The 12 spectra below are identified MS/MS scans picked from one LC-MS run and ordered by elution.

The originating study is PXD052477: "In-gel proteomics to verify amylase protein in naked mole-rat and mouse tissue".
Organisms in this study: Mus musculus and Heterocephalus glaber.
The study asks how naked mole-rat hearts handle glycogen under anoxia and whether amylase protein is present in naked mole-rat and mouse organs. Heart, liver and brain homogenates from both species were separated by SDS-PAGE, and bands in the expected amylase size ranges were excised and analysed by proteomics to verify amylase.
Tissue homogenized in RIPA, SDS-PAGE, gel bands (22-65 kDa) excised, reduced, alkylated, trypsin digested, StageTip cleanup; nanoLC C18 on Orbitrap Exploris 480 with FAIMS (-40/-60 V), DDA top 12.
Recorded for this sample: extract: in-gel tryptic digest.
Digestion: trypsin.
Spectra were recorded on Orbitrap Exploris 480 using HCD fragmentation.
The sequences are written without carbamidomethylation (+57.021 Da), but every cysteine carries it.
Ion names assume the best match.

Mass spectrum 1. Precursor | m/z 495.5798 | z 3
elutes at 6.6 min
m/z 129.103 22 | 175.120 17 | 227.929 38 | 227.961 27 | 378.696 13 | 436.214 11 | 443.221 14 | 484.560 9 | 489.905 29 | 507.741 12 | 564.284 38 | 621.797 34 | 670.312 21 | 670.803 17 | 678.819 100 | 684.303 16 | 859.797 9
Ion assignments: y(1) (175.120), y(6) 2+ (378.696), y(7) 2+ (443.221), precursor-NH3 3+ (489.905), y(8) 2+ (507.741), y(9) 2+ (564.284), y(10) 2+ (621.797), y(11)-NH3 2+ (670.312), y(11) 2+ (678.819)
Proposed sequence: KNDLEENSSHRR (0.99)
From protein: Leucine-rich PPR motif-containing protein, mitochondrial (LRPPRC, A0A0P6J7E1)

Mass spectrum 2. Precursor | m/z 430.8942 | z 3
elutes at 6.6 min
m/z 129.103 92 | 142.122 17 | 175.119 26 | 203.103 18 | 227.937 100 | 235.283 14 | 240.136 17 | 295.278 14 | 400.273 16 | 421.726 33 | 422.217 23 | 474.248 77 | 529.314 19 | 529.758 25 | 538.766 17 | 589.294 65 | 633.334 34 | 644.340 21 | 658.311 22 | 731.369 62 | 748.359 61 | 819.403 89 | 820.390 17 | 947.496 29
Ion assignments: y(1) (175.119), y(8) 2+ (474.248), y(9)-H2O 2+ (529.758), y(9) 2+ (538.766), y(10) 2+ (589.294), y(5) (633.334), y(6) (748.359), y(7) (819.403), y(8) (947.496)
Proposed sequence: ITEKADTNKDR (0.99)
From protein: Synaptosomal-associated protein (Snap23, G5BM31)

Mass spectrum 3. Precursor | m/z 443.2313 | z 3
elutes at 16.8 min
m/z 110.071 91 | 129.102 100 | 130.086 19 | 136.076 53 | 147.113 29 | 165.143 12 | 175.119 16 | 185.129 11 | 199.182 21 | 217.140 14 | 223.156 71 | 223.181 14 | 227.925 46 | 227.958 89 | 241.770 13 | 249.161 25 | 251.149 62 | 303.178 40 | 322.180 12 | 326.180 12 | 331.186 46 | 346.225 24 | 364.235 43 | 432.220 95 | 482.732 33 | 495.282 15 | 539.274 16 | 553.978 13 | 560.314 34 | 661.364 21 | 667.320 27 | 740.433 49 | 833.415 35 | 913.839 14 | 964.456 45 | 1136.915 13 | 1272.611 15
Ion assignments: imm(H) (110.071), y(1) (175.119), a(2) (223.156), b(2) (251.149), y(2) (303.178), y(5)-H2O 2+ (322.180), y(5) 2+ (331.186), b(3)-H2O (346.225), b(3) (364.235), y(3) (432.220), y(8) 2+ (482.732), b(4) (495.282), y(9) 2+ (539.274), y(4) (560.314), y(5) (661.364), b(6) (667.320), y(7) (833.415), y(8) (964.456)
Proposed sequence: HLIMGDTKEQR (0.99)

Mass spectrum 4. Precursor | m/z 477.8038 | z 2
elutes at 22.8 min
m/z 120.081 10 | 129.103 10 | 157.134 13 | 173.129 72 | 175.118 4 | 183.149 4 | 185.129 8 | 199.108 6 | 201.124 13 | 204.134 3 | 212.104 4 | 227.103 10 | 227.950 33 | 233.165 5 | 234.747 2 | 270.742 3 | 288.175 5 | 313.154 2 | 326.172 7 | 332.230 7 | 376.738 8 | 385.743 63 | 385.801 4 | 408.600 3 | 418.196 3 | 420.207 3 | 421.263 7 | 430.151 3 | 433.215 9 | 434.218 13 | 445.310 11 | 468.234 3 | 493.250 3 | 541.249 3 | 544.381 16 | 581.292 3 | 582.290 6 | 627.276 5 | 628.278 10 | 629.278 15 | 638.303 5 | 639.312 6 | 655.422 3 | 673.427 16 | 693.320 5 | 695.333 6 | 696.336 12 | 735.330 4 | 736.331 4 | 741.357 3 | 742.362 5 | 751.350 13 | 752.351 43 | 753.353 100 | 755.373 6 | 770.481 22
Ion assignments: y(1)-H2O (129.103), a(2) (157.134), b(2) (185.129), y(2) (204.134), int(PEV) (326.172), y(3) (332.230), y(7)-H2O 2+ (376.738), y(7) 2+ (385.743), y(8) 2+ (421.263), y(4) (445.310), y(5) (544.381), y(6)-H2O (655.422), y(6) (673.427), y(7) (770.481)
Proposed sequence: IAPEVLKGK (0.99)
From protein: Phosphoglycerate mutase (Bpgm, G5BS20)

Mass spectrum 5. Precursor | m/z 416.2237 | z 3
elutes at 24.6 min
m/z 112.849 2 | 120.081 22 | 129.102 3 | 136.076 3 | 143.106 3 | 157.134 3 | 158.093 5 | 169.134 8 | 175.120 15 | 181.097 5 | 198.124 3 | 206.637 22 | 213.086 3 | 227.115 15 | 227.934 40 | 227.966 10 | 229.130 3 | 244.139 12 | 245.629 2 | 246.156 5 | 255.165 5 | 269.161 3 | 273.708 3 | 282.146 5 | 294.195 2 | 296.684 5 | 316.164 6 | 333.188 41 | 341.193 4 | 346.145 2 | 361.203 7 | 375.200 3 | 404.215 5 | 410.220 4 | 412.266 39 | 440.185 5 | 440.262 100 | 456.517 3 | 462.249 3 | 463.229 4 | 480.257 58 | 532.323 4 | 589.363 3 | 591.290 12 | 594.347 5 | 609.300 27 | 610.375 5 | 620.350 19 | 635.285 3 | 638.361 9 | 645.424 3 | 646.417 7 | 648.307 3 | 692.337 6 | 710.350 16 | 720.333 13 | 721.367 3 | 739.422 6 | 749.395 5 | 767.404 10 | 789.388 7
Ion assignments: imm(F) (120.081), y(1)-NH3 (158.093), y(1) (175.120), b(2)-NH3 (227.115), y(2)-NH3 (229.130), b(2) (244.139), y(2) (246.156), b(5) 2+ (269.161), y(3)-NH3 (316.164), y(3) (333.188), b(3) (341.193), b(7)-H2O 2+ (375.200), precursor-H2O 3+ (410.220), a(4) (412.266), b(4) (440.262), y(4)-H2O (462.249), y(4)-NH3 (463.229), y(4) (480.257), y(5)-H2O (591.290), y(5) (609.300), b(6)-H2O (620.350), b(6) (638.361), y(6)-H2O (692.337), y(6) (710.350), b(7)-H2O (749.395), b(7) (767.404), y(7)-H2O (789.388)
Proposed sequence: SRPVPTEFSAR (0.99)

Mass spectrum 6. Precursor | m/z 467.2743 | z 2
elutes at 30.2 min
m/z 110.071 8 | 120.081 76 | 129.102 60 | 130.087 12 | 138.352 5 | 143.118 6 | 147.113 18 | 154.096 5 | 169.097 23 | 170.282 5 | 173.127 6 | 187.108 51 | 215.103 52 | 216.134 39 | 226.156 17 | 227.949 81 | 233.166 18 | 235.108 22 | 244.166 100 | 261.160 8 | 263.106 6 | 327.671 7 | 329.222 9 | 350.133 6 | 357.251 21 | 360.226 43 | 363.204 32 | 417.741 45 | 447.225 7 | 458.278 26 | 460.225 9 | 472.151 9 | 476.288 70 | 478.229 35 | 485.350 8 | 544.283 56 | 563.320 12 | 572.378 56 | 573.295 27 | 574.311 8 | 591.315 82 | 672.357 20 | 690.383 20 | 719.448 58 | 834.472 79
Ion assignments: imm(F) (120.081), y(1)-H2O (129.102), y(1)-NH3 (130.087), y(1) (147.113), a(2) (187.108), b(2) (215.103), int(SK) (216.134), y(2)-H2O (226.156), int(FS) (235.108), y(2) (244.166), int(DF) (263.106), int(SKI) (329.222), int(DFS) (350.133), y(3) (357.251), y(6) 2+ (360.226), int(FSK) (363.204), y(7) 2+ (417.741), int(FSKI) (476.288), int(DFSK) (478.229), y(4) (485.350), y(5) (572.378), b(6) (690.383), y(6) (719.448), y(7) (834.472)
Proposed sequence: VDFSKIPK (0.99)

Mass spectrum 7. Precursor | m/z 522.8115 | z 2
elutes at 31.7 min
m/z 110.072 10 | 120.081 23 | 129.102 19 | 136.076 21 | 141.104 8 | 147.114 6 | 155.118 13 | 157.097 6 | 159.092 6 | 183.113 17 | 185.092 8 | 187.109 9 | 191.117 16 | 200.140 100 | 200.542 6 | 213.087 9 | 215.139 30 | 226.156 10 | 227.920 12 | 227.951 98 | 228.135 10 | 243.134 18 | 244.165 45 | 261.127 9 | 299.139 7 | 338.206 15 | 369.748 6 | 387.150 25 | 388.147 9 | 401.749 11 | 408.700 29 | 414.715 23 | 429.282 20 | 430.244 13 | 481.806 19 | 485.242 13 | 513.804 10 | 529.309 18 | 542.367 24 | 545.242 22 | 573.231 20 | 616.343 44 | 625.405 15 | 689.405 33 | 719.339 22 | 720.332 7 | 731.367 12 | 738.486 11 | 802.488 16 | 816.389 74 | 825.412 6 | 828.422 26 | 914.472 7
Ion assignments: y(1)-H2O (129.102), y(1) (147.114), a(2) (215.139), y(2)-H2O (226.156), b(2) (243.134), y(2) (244.165), b(3)-H2O (338.206), y(7)-CH4SO 2+ (369.748), y(7) 2+ (401.749), y(4) (429.282), b(4)-H2O (485.242), precursor-H2O 2+ (513.804), y(5) (542.367), b(5) (616.343), y(6)-CH4SO (625.405), y(6) (689.405), y(7)-CH4SO (738.486), y(7) (802.488)
Proposed sequence: ELLM[+15.9949]LGKPK (0.99)

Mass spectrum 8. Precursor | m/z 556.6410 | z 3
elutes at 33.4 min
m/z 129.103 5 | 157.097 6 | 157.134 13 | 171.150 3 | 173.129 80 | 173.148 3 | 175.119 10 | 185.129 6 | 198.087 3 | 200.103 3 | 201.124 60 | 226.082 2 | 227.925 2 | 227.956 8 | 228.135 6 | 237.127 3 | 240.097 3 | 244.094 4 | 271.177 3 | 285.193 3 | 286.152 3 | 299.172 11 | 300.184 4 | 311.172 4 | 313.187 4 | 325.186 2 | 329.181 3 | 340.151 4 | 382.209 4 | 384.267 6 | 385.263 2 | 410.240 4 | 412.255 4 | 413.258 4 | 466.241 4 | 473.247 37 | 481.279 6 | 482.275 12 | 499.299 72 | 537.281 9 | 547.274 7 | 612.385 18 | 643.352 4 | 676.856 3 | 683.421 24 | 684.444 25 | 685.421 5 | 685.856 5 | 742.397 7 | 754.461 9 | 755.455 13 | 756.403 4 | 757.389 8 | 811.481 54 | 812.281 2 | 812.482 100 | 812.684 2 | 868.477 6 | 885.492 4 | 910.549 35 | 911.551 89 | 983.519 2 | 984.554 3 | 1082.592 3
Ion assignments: a(2) (157.134), y(1) (175.119), b(2) (185.129), y(4) 2+ (237.127), y(4) (473.247), y(6) (643.352), y(12)-H2O 2+ (676.856), y(12) 2+ (685.856), y(13) 2+ (742.397), y(7) (757.389), y(8) (885.492), y(9) (984.554), b(10) (1082.592)
Proposed sequence: ALIEQEVKNGIPSNR (0.90)
Probable co-eluting peptide: TVVGAAIPVQR (2+), giving b(2) (201.124), y(4) (499.299), y(5) (612.385), y(6) (683.421), y(7) (754.461), y(8) (811.481), y(9) (910.549)

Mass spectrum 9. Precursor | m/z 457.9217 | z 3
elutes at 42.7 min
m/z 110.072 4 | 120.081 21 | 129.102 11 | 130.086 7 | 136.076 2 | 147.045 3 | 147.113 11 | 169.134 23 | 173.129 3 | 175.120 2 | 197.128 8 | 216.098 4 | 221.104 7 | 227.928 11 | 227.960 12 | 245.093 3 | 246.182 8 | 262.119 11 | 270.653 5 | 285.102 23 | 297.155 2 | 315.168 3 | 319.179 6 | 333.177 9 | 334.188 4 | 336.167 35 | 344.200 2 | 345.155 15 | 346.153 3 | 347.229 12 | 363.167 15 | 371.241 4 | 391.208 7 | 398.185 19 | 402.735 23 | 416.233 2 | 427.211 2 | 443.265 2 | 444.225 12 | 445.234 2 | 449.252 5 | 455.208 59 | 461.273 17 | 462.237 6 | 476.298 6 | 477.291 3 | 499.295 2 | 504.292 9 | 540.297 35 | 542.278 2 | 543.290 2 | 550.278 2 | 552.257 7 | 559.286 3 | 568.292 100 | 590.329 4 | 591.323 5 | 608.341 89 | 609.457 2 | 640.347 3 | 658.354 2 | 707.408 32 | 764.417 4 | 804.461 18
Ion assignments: imm(H) (110.072), imm(F) (120.081), y(1)-H2O (129.102), y(1)-NH3 (130.086), y(1) (147.113), int(PV-CO) (169.134), int(PV) (197.128), int(NT) (216.098), b(2)-CH4SO (221.104), y(2) (246.182), int(FN) (262.119), b(2) (285.102), int(NTV-H2O) (297.155), int(NTV) (315.168), b(6) 2+ (333.177), b(3)-CH4SO (334.188), int(PVF) (344.200), int(FNT-H2O) (345.155), y(3) (347.229), int(FNT) (363.167), b(4)-CH4SO (391.208), b(3) (398.185), y(7) 2+ (402.735), a(4) (427.211), y(4)-H2O (443.265), b(4) (455.208), y(4) (461.273), int(VFNT) (462.237), b(5)-CH4SO (504.292), a(5) (540.297), b(5)-H2O (550.278), int(PVFNT) (559.286), b(5) (568.292), y(5)-H2O (590.329), y(5) (608.341), int(PVFNTV) (658.354), y(6) (707.408), b(7) (764.417), y(7) (804.461)
Proposed sequence: M[+15.9949]HLGLPVFNTVK (0.99)
From protein: Succinate--CoA ligase [ADP/GDP-forming] subunit alpha, mitochondrial (SUCLG1, G5BVG8)

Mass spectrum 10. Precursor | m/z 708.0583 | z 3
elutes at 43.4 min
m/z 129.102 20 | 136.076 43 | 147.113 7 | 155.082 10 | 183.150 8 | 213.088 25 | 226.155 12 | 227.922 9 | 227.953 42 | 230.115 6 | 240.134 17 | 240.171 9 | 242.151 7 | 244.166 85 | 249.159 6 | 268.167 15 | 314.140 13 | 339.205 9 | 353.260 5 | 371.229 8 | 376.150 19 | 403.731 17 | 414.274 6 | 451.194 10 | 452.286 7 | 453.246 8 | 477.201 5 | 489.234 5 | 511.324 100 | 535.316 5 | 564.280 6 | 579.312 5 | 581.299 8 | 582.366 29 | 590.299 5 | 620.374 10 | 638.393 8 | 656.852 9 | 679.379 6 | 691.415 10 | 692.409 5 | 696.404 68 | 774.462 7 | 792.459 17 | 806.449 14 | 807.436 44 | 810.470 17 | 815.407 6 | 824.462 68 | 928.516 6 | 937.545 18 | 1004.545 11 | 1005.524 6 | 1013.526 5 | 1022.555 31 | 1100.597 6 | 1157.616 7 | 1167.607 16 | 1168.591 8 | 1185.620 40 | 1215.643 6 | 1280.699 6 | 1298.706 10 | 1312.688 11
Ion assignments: y(1)-H2O (129.102), imm(Y) (136.076), y(1) (147.113), int(GP) (155.082), int(PD) (213.088), y(2)-H2O (226.155), b(2)-H2O (240.134), int(IQ) (242.151), y(2) (244.166), int(IGP) (268.167), int(GPIA) (339.205), b(3) (371.229), int(PDY) (376.150), y(4) (414.274), int(TPDY) (477.201), int(PDYI) (489.234), y(5) (511.324), y(6) (582.366), b(6)-H2O (620.374), b(6) (638.393), y(12) 2+ (656.852), y(7)-NH3 (679.379), b(7)-H2O (691.415), b(7)-NH3 (692.409), y(7) (696.404), b(8)-H2O (792.459), y(8)-NH3 (807.436), b(8) (810.470), y(8) (824.462), y(9) (937.545), b(10)-H2O (1004.545), b(10)-NH3 (1005.524), b(10) (1022.555), y(10) (1100.597), a(11) (1157.616), b(11)-H2O (1167.607), b(11)-NH3 (1168.591), b(11) (1185.620), y(11) (1215.643), b(12)-H2O (1280.699), b(12) (1298.706), y(12) (1312.688)
Proposed sequence: EKIGPIATPDYIQNAPGLPK (0.99)

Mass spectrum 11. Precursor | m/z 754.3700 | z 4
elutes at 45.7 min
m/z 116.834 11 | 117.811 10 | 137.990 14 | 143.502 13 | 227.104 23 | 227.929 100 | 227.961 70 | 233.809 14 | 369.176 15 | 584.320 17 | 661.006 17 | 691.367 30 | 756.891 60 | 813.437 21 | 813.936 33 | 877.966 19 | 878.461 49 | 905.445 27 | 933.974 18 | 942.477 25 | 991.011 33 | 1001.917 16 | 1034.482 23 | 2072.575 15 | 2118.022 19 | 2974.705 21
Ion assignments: int(EP) (227.104), y(9) 2+ (584.320), y(16) 3+ (661.006), y(11) 2+ (691.367), y(12) 2+ (756.891), y(13) 2+ (813.437), y(13) 2+ iso1 (813.936), y(14) 2+ (877.966), b(8) (905.445), y(15)-NH3 2+ (933.974), y(15) 2+ (942.477), y(16) 2+ (991.011), b(9) (1034.482)
Proposed sequence: KLNFSAEDEPEELMVDNWRPTQPLR (0.90)

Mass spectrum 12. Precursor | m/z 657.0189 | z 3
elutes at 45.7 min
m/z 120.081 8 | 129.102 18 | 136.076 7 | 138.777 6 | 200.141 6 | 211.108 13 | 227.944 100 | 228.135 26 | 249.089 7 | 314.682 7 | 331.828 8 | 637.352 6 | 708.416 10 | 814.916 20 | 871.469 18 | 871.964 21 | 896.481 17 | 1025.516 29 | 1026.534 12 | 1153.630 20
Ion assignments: imm(F) (120.081), a(2) (200.141), b(2)-NH3 (211.108), b(2) (228.135), y(6) (708.416), y(15) 2+ (814.916), y(16) 2+ (871.469), y(16) 2+ iso1 (871.964), y(8) (896.481), y(9) (1025.516), y(10) (1153.630)
Proposed sequence: LNLGGDFVKESTATTFLR (0.90)